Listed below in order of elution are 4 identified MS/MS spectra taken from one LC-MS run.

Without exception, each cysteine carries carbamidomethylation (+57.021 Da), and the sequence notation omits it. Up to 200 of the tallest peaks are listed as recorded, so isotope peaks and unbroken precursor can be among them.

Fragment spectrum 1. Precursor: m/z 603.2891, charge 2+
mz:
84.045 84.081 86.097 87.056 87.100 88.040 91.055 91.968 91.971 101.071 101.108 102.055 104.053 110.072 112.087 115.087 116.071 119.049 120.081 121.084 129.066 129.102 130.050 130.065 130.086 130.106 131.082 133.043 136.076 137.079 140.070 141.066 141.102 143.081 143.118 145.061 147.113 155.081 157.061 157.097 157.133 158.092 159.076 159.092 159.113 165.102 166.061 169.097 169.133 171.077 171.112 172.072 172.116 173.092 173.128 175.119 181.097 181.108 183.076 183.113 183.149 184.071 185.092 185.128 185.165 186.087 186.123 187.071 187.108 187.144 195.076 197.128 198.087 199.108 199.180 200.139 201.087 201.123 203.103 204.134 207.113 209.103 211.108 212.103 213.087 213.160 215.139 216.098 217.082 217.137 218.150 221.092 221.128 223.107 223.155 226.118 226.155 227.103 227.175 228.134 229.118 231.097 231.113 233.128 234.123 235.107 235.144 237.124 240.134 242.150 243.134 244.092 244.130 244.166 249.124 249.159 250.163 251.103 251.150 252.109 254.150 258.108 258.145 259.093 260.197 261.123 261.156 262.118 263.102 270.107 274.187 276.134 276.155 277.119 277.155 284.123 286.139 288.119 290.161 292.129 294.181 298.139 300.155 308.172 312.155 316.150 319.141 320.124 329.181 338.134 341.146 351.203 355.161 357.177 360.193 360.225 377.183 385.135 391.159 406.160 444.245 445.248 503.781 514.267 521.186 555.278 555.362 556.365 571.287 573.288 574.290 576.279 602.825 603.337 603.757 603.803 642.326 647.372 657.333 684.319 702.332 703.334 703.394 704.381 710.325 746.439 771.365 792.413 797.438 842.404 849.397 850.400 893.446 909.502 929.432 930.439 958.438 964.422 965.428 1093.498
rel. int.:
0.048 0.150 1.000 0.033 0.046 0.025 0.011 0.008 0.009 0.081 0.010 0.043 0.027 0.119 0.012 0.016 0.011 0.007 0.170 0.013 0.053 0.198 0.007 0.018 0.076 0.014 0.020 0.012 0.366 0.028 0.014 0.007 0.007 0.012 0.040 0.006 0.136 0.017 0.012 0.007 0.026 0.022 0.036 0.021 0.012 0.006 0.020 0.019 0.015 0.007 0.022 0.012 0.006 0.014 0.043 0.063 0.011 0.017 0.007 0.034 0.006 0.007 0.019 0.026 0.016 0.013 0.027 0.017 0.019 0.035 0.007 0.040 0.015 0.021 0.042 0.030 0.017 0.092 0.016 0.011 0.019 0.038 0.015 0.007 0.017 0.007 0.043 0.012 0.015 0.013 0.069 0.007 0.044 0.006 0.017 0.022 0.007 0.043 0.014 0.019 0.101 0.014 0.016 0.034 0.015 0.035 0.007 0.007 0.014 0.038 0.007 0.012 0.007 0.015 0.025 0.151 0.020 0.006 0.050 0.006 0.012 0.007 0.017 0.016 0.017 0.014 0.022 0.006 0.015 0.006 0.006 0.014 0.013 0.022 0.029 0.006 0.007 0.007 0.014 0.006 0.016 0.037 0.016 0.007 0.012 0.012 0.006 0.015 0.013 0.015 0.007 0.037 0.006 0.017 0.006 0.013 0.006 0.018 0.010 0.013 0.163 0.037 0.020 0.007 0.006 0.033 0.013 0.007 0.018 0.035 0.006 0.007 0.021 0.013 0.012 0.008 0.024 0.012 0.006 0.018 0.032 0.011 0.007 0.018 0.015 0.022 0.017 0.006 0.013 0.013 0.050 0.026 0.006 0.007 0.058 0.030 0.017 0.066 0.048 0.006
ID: GAIDFEEPEAK [99%]
Fragment matches:
ion	m/z
imm. E-H2O	84.045
imm. K-NH3	84.081
imm. L/I	86.097
imm. L/I+i	87.100
imm. D	88.040
a2	101.071
imm. K	101.108
imm. E	102.055
imm. F	120.081
imm. F+i	121.084
b2	129.066
y1-H2O	129.102
y1-NH3	130.086
y1	147.113
internal AI-CO	157.133
internal EA-CO	173.092
internal EA-H2O	183.076
internal AI	185.128
internal EP-CO	199.108
y2-H2O	200.139
internal EA	201.087
y2-NH3	201.123
y2	218.150
internal EP	227.103
internal ID	229.118
internal EE-CO	231.097
internal DF-CO	235.107
b3	242.150
internal FE-CO	249.124
internal EE	259.093
internal DF	263.102
internal FE	277.119
internal PEA	298.139
internal AID	300.155
y3-H2O	329.181
b4	357.177
internal FEE	406.160
y4	444.245
y4+i	445.248
internal DFEE	521.186
y5-H2O	555.278
y5	573.288
y5+i	574.290
y6-H2O	684.319
y6	702.332
y6+i	703.334
y7	849.397
y7+i	850.400
y8	964.422
y8+i	965.428

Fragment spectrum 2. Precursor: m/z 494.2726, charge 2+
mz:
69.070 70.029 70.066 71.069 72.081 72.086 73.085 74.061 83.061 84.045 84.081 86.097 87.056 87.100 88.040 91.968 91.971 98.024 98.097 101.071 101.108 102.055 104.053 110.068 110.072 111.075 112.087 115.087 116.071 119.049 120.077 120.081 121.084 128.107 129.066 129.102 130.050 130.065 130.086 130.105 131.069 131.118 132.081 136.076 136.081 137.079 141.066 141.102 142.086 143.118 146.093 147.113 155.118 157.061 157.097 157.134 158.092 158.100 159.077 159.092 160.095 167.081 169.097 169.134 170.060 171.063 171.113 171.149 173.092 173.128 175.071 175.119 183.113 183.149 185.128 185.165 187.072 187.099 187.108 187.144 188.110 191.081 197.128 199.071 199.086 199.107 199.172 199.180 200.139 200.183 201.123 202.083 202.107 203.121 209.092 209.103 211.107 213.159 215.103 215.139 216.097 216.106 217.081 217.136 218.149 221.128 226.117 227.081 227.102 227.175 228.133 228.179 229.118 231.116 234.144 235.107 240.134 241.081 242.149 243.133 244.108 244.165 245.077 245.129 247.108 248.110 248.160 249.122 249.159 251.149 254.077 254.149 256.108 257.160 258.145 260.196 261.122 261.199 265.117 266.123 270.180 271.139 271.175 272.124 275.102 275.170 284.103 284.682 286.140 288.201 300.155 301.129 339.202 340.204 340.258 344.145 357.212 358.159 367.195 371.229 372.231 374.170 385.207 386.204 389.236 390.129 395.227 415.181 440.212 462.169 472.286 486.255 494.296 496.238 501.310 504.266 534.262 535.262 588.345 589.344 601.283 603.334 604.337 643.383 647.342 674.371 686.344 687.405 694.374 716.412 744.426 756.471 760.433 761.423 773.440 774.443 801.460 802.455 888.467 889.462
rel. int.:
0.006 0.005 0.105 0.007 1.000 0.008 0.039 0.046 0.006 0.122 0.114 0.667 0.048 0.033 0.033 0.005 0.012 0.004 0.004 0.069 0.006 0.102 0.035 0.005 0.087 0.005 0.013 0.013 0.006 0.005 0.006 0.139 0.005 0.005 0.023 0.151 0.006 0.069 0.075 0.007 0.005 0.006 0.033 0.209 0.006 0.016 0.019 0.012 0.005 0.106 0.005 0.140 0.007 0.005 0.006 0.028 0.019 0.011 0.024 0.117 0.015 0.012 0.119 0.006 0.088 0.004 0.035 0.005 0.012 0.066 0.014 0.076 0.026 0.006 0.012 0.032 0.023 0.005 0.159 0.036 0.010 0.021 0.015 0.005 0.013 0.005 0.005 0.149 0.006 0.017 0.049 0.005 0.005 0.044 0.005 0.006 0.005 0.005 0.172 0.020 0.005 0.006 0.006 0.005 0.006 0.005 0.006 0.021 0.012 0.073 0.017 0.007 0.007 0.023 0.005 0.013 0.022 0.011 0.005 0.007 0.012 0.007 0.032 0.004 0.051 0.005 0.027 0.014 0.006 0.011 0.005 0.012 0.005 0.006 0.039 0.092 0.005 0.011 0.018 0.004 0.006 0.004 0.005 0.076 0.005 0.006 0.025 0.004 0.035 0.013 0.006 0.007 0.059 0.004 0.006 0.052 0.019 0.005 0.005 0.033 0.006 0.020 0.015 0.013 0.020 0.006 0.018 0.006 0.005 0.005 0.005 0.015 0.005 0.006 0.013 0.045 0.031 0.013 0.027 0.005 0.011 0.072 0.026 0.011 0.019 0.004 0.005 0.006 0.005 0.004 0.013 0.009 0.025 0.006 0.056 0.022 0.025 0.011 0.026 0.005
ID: WGGVSNVLR [99%]
Fragment matches:
ion	m/z
imm. V	72.081
imm. V+i	73.085
imm. L/I	86.097
imm. N	87.056
imm. L/I+i	87.100
imm. R-NH3	112.087
y1-NH3	158.092
imm. W	159.092
imm. W+i	160.095
y1	175.119
b2	244.108
y2-NH3	271.175
y2	288.201
b3	301.129
y4	501.310
y5	588.345
y5+i	589.344
b6	601.283
y6	687.405
y7	744.426
y8	801.460

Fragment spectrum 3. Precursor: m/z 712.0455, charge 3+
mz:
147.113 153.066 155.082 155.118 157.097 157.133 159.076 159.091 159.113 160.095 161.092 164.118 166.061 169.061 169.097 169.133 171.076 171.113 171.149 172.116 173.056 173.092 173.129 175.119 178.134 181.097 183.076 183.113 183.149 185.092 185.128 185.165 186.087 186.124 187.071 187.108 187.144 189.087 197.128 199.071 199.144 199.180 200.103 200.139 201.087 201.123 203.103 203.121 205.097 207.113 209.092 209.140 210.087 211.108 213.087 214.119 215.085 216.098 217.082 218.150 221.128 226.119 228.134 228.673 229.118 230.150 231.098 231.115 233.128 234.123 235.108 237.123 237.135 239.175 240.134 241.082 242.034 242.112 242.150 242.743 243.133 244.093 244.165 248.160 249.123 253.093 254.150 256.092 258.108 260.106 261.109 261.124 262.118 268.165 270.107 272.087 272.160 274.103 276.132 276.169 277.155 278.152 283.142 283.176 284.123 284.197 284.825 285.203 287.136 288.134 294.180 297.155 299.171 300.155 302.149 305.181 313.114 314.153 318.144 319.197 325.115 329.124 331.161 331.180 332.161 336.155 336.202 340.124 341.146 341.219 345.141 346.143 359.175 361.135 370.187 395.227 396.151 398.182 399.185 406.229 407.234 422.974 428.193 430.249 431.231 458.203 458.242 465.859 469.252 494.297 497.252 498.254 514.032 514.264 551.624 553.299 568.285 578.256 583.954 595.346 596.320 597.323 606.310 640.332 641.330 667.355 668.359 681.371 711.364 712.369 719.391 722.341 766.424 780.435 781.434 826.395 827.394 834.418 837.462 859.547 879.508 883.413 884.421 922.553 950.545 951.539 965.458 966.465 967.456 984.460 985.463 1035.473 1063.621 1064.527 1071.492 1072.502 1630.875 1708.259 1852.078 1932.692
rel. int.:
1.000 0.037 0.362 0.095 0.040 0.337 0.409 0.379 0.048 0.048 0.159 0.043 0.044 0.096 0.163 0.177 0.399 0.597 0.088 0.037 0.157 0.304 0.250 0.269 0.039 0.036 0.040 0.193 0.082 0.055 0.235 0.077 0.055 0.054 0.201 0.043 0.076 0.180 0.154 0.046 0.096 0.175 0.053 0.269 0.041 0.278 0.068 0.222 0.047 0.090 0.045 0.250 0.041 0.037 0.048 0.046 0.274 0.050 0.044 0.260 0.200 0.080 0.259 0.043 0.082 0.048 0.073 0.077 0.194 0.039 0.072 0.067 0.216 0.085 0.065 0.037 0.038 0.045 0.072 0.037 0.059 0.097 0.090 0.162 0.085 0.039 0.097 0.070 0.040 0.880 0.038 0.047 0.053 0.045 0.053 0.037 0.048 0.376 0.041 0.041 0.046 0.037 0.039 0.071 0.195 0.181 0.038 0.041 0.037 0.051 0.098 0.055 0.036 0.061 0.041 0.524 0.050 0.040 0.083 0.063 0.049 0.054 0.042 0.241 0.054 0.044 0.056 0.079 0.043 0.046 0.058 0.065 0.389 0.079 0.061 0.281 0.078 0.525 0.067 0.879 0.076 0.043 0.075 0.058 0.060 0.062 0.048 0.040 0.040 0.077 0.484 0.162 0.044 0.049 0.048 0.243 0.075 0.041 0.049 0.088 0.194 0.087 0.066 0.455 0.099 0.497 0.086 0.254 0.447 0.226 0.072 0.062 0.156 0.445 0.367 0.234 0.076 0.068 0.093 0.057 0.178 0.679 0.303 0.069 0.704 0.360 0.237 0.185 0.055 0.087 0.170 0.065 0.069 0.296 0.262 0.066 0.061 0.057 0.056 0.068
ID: LGLPYHVVALSTGDASFTSAK [99%]
Fragment matches:
ion	m/z
y1	147.113
b2	171.113
b2+i	172.116
y2-H2O	200.139
y2-NH3	201.123
y2	218.150
internal GDA	244.093
internal ALS-H2O	254.150
internal TGD-H2O	256.092
internal GLP	268.165
internal ALS	272.160
internal TGD	274.103
y5²⁺	277.155
b3	284.197
b3+i	285.203
y3	305.181
internal SFT-H2O	318.144
internal SFT	336.155
internal HVV	336.202
internal TGDA	345.141
internal STGD	361.135
internal PYH	398.182
internal PYH+i	399.185
y4	406.229
y4+i	407.234
internal GLPY	431.231
internal PYHV	497.252
internal PYHV+i	498.254
y5	553.299
internal PYHVV	596.320
internal PYHVV+i	597.323
y6	640.332
y6+i	641.330
internal PYHVVA	667.355
internal PYHVVA+i	668.359
b6	681.371
b7	780.435
b7+i	781.434
y8	826.395
y8+i	827.394
b8	879.508
y9	883.413
y9+i	884.421
a9	922.553
b9	950.545
y10	984.460
b10	1063.621
y11	1071.492
y11+i	1072.502

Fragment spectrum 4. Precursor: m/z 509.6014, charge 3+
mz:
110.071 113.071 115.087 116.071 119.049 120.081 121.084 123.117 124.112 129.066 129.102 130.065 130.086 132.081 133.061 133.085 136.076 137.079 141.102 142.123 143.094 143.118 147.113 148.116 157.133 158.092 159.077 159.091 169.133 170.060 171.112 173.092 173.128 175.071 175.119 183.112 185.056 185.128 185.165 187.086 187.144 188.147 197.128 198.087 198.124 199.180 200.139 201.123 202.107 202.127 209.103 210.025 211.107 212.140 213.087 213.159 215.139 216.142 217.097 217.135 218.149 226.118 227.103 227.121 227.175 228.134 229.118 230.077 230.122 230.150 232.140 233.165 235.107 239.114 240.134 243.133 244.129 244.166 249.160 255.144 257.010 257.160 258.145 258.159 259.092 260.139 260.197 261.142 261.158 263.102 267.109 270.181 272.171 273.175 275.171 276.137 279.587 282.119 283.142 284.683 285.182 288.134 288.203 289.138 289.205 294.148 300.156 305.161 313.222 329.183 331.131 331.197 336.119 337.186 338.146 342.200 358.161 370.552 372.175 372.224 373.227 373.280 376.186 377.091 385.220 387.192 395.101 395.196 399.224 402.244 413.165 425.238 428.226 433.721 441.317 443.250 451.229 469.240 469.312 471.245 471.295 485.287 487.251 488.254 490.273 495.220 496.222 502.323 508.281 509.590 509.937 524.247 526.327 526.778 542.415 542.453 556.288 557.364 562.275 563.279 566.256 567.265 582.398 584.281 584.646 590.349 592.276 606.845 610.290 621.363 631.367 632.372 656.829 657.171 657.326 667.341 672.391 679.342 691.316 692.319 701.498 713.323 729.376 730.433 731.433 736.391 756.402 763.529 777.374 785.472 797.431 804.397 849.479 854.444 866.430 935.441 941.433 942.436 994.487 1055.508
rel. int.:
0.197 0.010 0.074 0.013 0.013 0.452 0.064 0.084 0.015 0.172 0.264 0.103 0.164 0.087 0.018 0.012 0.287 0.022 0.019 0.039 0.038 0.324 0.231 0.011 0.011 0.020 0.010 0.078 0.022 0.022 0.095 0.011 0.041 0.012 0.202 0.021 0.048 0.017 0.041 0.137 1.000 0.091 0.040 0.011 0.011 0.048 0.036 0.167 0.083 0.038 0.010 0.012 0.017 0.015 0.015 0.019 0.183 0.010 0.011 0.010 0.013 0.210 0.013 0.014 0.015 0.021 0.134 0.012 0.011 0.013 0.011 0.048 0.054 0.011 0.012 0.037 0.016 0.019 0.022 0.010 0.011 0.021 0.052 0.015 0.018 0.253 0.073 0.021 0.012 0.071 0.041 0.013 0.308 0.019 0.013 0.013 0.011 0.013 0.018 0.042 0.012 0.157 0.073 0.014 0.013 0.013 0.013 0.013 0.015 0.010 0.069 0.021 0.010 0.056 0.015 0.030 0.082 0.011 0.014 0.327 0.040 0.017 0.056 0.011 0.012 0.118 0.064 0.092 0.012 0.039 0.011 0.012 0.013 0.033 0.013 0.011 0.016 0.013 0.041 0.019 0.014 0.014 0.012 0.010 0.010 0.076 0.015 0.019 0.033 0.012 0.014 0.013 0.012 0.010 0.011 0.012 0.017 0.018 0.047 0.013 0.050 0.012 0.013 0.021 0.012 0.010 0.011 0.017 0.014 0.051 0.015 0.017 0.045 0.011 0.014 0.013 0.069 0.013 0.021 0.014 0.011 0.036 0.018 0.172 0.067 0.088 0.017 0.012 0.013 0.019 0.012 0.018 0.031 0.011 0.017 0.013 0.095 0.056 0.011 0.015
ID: TLFDLAHELDPQK [99%]
Fragment matches:
ion	m/z
imm. H	110.071
imm. F	120.081
imm. F+i	121.084
y1-H2O	129.102
y1-NH3	130.086
y1	147.113
y1+i	148.116
a2	187.144
a2+i	188.147
b2-H2O	197.128
b2	215.139
b2+i	216.142
y4²⁺	244.129
y2-H2O	257.160
y2-NH3	258.145
y2	275.171
internal DLA	300.156
internal AHE	338.146
internal ELD	358.161
y3	372.224
y3+i	373.227
internal LFD	376.186
y7²⁺	433.721
internal LAHE	451.229
y8²⁺	469.240
y4	487.251
internal HELD	495.220
internal HELD+i	496.222
y11²⁺	656.829
y11²⁺+i	657.326
y6	729.376
y7	866.430
Probably mixed in: TWVEELLK, 2+, precursor 509.29. Ions: y2 260.197, b2 288.134, y3 373.280, y4 502.323, y5 631.367, y6 730.433

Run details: Proteins were digested with trypsin. Note that the data were acquired on Q Exactive with HCD fragmentation.